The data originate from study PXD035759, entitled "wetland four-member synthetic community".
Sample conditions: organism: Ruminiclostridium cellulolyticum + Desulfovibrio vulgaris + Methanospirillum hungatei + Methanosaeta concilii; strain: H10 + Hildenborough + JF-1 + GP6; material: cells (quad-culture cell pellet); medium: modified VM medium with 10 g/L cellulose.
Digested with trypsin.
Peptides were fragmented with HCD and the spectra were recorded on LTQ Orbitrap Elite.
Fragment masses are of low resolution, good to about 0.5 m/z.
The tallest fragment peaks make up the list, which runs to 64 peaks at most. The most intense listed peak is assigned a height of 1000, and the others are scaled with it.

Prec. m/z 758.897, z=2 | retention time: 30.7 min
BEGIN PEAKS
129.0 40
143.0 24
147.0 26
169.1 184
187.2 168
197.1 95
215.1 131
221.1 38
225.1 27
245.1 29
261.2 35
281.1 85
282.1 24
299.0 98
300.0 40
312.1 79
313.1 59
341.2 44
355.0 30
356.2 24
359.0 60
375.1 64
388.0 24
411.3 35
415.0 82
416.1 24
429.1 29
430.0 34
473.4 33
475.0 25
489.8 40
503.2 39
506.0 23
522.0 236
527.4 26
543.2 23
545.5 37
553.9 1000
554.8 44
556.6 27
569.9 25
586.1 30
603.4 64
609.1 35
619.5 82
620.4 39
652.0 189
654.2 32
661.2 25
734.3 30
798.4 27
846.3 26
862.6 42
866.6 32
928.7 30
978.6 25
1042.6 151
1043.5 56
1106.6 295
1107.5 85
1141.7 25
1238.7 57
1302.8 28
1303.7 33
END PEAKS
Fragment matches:
- y1 +K, 147.0
- y3 +GG, 261.2
- y4 +N, 375.1
- y8, 862.6
- y10 +PM(+15.99), 1106.6
- y10^2, 553.9
- y11^2 +V, 603.4
- y12 +P, 1302.8
- y12^2, 652.0
- b2 +TL, 215.1
- b3 +P, 312.1
- b4 +V, 411.3
- y1-H2O, 129.0
- b2-H2O, 197.1
- b11-H2O, 1238.7
- a2, 187.2
- y10 M+1, 1107.5
Suggested sequence: TLPVPM(+15.99)M(+15.99)NIINGGK
Confidence: secure, 99%
From protein: Enolase (eno, B8I4U1)
Protein's organism: Ruminiclostridium cellulolyticum
Neutral mass: 1515.779 Da
Residues whose order the peaks leave open: T1-L2, P5-M6, M7-I10